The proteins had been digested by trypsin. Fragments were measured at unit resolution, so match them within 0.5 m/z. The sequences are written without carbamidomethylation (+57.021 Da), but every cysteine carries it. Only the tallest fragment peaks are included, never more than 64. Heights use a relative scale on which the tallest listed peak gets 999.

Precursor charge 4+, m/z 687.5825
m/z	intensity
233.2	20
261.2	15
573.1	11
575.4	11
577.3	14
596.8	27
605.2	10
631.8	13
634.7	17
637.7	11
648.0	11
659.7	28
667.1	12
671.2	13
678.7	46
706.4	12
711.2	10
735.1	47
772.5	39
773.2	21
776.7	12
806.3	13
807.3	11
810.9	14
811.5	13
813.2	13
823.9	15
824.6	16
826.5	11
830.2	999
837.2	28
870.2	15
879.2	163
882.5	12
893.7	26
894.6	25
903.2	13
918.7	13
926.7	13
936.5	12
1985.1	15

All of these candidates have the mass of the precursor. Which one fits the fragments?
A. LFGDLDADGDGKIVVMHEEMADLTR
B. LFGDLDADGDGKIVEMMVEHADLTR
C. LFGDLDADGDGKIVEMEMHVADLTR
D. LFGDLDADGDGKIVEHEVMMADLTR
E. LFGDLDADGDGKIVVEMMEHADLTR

Candidate D.

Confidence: firm
Matched peaks: a2 at 233.2, b13^2+ at 659.7, y20^3+ at 735.1, b15^2+ at 773.2, y23^3+ at 830.2, y7 at 837.2, y24^3+ at 879.2